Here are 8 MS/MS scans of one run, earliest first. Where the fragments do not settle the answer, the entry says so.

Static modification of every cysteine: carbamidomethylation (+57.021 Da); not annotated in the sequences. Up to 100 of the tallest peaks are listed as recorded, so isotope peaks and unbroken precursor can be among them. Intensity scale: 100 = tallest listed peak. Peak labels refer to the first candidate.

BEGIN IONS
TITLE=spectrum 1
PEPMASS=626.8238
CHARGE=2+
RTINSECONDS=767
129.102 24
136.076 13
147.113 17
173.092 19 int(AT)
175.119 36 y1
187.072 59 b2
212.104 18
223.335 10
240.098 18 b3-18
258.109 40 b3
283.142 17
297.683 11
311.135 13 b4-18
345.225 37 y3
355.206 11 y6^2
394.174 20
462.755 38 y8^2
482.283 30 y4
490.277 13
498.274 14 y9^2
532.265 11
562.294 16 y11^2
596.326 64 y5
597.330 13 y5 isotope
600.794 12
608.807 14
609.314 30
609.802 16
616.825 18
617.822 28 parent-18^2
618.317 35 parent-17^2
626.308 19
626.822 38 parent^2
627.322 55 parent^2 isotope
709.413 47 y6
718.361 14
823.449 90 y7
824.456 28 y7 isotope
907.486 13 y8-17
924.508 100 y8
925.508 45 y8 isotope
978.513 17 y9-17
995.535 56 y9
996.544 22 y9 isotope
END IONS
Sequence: EGAATNLNHGLR
Probability correct: 99%

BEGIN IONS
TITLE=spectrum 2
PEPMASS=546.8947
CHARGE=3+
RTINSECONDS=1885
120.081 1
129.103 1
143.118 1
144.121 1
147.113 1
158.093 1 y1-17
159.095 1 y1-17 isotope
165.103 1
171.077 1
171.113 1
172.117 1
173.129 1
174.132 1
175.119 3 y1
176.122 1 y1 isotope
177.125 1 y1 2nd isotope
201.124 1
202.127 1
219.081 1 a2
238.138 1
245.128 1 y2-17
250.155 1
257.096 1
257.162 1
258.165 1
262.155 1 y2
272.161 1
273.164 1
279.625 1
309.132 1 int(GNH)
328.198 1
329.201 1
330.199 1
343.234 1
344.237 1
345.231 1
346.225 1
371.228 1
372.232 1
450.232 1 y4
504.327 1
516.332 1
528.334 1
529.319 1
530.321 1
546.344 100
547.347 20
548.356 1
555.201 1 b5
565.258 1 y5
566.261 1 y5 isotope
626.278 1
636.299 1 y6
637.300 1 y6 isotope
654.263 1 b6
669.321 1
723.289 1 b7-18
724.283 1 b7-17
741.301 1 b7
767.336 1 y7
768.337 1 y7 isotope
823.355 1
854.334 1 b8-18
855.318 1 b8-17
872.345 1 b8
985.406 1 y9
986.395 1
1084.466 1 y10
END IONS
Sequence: DMGNHVSMMADSTSR
Probability correct: 99%

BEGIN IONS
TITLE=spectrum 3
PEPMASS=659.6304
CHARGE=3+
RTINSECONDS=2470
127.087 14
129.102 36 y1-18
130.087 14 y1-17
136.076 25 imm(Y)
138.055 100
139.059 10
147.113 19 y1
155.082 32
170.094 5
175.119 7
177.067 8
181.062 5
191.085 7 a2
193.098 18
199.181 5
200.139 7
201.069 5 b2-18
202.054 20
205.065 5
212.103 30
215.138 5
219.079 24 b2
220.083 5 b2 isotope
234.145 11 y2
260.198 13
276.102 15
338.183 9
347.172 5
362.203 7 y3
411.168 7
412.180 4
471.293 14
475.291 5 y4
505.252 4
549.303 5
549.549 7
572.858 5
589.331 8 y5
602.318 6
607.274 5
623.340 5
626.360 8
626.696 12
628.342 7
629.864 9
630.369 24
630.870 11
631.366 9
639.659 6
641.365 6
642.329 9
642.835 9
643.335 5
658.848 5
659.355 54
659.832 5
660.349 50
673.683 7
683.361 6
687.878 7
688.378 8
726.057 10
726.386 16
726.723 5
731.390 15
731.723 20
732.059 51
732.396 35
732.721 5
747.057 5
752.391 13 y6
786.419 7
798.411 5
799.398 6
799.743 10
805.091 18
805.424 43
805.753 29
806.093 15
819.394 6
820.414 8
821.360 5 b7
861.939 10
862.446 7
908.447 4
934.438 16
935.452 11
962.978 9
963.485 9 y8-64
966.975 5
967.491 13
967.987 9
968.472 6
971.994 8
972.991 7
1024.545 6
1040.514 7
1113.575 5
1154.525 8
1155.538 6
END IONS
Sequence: MSMKEVDEQM(+15.99)YNIQSK
Probability correct: 98%

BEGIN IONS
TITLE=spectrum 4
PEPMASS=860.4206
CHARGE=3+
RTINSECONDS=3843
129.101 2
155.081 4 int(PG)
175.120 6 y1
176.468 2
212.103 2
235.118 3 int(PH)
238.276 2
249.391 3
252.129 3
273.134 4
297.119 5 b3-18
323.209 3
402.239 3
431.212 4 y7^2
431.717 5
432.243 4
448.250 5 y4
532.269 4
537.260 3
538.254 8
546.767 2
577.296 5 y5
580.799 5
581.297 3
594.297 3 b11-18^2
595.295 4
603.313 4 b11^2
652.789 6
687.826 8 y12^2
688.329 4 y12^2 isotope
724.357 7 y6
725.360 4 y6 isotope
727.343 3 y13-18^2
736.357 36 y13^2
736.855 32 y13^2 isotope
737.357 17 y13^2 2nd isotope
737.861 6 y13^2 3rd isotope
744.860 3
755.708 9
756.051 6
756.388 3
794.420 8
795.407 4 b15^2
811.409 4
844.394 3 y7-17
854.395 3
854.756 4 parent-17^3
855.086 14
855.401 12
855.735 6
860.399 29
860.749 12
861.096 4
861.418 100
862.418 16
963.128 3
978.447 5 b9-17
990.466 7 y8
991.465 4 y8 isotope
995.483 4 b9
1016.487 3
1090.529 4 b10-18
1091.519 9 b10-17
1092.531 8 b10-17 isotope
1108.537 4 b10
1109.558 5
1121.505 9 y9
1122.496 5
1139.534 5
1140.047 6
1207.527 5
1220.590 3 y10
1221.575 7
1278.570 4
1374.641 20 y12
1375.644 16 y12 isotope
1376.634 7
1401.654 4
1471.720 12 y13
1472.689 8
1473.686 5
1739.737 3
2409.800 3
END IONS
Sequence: QADPHGKFNLPPGVMEHFETATR
Probability correct: 99%

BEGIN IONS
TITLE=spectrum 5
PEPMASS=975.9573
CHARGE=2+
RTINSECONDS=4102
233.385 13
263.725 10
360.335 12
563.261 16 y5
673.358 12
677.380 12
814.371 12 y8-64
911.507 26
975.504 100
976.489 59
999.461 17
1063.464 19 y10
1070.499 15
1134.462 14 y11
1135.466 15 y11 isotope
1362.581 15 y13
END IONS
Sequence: STLSSLDLANAADEGPM(+15.99)SR
Probability correct: 60%

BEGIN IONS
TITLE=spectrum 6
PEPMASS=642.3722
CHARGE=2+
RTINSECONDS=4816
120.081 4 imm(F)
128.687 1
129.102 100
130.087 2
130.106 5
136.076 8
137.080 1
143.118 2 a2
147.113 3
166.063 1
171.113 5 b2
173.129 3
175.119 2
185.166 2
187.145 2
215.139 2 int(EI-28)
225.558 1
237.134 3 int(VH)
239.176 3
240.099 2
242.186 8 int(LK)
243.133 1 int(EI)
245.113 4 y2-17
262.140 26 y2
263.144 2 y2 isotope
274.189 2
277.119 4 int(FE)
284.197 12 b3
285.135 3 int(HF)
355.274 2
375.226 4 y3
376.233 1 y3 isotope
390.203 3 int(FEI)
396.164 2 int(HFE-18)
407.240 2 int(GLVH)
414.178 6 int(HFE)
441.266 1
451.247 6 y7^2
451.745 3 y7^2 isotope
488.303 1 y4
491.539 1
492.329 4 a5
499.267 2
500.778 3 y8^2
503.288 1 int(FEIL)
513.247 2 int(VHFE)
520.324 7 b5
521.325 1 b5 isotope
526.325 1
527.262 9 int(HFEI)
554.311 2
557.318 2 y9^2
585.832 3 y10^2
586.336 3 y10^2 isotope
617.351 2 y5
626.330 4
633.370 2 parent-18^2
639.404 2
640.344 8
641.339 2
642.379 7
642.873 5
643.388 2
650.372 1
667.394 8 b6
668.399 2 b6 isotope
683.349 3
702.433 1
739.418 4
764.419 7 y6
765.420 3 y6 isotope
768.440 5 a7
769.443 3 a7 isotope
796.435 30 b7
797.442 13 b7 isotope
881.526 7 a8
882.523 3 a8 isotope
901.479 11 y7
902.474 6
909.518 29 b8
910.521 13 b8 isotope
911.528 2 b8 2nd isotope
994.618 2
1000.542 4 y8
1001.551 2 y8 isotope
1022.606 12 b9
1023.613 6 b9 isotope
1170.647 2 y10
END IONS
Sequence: LGLVHFEILKD
Probability correct: 99%

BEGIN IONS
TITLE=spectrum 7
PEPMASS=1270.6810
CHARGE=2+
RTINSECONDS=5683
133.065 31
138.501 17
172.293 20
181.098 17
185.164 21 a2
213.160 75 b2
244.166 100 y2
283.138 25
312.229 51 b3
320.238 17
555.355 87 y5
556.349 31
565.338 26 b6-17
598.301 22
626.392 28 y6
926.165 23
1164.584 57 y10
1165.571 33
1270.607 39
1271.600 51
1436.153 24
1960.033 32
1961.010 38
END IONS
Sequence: VLVVGNPANTNALICSQYAPTIPK
Probability correct: 90%

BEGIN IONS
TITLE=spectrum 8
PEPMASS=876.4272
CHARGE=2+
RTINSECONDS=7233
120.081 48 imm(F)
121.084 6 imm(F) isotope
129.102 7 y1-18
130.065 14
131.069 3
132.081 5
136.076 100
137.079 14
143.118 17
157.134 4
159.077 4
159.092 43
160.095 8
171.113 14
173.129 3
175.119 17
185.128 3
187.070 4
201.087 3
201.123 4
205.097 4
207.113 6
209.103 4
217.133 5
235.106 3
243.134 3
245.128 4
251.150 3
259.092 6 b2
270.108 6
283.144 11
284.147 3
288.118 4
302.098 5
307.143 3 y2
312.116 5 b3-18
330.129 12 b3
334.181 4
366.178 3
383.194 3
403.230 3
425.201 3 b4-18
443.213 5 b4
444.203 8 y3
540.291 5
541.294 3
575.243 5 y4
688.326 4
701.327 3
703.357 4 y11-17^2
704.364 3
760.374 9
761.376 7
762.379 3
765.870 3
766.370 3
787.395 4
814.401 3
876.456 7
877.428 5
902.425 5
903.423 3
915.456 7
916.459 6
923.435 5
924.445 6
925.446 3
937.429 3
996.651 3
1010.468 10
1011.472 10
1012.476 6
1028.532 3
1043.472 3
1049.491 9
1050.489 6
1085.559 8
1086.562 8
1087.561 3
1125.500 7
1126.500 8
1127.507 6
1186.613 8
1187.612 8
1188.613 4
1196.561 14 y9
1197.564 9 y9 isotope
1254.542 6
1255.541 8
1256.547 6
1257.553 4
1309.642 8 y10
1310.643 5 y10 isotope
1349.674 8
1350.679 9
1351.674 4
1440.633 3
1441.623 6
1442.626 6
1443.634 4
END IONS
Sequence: EEALILFDVFMHCK
Probability correct: 95%
Lower-ranked matches: EEALIFLDVFMHCK (5%)

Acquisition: Proteolysis was carried out with trypsin. Instrument used: Q Exactive HF.